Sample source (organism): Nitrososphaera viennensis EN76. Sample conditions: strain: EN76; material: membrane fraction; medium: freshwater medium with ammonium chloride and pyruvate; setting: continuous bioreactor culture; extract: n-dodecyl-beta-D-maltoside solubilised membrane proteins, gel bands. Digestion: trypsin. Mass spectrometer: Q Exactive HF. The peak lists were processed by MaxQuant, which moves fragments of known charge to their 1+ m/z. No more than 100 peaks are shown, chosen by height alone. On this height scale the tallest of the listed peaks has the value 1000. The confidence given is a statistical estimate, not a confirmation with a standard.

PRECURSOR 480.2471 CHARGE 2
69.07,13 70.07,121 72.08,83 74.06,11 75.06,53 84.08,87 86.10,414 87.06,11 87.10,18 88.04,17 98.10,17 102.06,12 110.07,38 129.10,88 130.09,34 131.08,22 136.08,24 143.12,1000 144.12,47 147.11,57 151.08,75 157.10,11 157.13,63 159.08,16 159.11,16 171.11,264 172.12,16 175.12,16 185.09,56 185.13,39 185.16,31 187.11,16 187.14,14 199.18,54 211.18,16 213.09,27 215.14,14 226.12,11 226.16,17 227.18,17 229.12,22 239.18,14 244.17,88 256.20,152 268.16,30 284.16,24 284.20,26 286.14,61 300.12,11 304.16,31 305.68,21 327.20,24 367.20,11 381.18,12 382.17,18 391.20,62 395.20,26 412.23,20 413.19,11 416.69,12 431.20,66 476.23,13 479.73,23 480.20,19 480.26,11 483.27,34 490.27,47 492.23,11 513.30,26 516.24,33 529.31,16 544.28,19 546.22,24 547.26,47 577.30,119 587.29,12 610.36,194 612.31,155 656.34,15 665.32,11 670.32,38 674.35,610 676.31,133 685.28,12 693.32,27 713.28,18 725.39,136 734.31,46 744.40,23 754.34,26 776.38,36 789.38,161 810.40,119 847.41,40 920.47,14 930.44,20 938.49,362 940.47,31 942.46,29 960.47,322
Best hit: GIDPSVM[Oxidation]PK [99%]
Precursor mass error: +0.3 ppm | Organism: Nitrososphaera viennensis | Observed mass: 958.480 Da | Residues whose order the peaks leave open: G1-I2
Explained peaks: 70.07 is immonium P | 72.08 is immonium V | 84.08 is immonium K-17 | 86.10 is immonium L/I | 87.10 is immonium L/I 13C | 88.04 is immonium D | 129.10 is y1-18 | 130.09 is y1-17 | 143.12 is a2 | 144.12 is a2 13C | 147.11 is y1 | 157.10 is int. PS-28 | 159.11 is int. SV-28 | 171.11 is b2 | 172.12 is b2 13C | 185.09 is int. PS | 187.11 is int. SV | 213.09 is int. DP | 226.16 is y2-18 | 229.12 is int. ID | 244.17 is y2 | 284.16 is int. PSV | 286.14 is b3 | 300.12 is int. DPS | 327.20 is y3-64 | 391.20 is y3 | 395.20 is y7^2+ | 431.20 is int. PSVM[Oxidation] | 490.27 is y4 | 513.30 is y5-64 | 577.30 is y5 | 610.36 is y6-64 | 656.34 is y6-18 | 674.35 is y6 | 725.39 is y7-64 | 789.38 is y7